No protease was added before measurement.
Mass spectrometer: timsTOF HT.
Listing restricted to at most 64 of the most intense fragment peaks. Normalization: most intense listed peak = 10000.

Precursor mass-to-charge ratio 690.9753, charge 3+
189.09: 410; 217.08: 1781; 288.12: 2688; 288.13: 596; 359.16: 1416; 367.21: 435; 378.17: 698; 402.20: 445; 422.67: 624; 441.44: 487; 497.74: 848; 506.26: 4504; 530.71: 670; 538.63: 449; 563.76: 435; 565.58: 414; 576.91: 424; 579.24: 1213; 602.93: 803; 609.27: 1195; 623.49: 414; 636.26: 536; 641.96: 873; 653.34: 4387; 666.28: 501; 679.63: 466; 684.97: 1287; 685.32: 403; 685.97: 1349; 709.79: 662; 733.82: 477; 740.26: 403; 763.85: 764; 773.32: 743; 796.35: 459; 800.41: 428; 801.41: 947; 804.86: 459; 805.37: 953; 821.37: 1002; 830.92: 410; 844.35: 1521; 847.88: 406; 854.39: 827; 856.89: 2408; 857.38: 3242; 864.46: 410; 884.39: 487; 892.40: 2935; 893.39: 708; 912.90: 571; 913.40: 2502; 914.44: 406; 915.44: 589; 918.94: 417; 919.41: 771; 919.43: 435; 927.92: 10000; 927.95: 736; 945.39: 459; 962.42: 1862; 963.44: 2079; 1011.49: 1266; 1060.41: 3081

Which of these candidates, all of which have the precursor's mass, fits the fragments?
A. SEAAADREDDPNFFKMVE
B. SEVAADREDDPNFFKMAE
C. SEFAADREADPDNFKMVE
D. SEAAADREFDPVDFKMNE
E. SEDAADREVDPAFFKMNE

A, peptide SEAAADREDDPNFFKMVE. Matching the b and y ions to the spectrum gives 23 for A, 3 for B, 9 for C, 9 for D and 3 for E.

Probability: 0.99
Fragment assignments:
ion	m/z
a2	189.09
b2	217.08
b3	288.12
b4	359.16
y3	378.17
y8-17^2+	497.74
y4	506.26
b10^2+	530.71
y9^2+	563.76
b11^2+	579.24
b12^2+	636.26
y5	653.34
prec-18^3+	684.97
b13^2+	709.79
y12^2+	763.85
y6	800.41
y13^2+	821.37
y14-18^2+	847.88
y14^2+	856.89
y14^2+ M+1	857.38
y15^2+	892.40
b16^2+	912.90
y7	914.44
y16-17^2+	919.41
y16^2+	927.92
b9	945.39
b17^2+	962.42
y8	1011.49
b10	1060.41